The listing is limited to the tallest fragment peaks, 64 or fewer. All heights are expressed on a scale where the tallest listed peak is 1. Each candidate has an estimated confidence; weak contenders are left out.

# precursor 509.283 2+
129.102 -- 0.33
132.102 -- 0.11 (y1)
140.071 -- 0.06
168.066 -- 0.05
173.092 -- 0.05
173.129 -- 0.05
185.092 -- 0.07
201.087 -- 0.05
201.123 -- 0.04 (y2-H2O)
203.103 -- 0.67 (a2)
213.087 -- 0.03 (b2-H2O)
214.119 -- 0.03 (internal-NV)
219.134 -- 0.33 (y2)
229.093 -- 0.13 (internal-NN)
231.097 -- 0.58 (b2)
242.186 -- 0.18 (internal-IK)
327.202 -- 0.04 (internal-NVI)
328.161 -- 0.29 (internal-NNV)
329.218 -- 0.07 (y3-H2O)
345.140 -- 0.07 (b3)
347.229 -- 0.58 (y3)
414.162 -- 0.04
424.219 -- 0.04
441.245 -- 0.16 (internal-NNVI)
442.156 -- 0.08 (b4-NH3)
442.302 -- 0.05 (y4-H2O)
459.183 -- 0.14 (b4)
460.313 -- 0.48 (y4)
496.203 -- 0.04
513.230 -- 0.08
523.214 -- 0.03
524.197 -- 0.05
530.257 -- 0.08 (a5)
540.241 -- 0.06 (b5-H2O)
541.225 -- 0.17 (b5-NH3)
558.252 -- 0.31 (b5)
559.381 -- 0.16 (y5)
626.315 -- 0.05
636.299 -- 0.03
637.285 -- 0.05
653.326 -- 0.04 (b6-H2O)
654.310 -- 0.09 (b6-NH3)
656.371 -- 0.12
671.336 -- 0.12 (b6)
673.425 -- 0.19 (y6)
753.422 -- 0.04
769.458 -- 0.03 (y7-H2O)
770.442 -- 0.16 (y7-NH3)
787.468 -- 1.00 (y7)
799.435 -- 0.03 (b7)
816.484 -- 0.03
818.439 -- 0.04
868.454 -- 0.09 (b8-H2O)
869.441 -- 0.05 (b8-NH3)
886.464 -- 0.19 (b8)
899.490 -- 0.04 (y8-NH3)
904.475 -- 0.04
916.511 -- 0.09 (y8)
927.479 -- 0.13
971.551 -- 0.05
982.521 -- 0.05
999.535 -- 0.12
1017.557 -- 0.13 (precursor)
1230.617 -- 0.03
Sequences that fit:
  TENNVIKSL (very strong, 99%)
Calculated monoisotopic mass: 1016.5502 Da
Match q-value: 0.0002
Protein match: Centriolar coiled-coil protein of 110 kDa (CCP110, O43303)
Residues: 349-357
Observed mass: 1016.551 Da

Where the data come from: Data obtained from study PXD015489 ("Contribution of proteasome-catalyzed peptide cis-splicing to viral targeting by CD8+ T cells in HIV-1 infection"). organism=Homo sapiens. Conditions of this sample: strain: C8166; material: T cell line cells; treatment: uninfected; extract: HLA class I-bound peptides (W6/32 immunoprecipitation). The peptides were not produced by a protease digestion step. Tandem mass spectra were obtained on Orbitrap Fusion Lumos.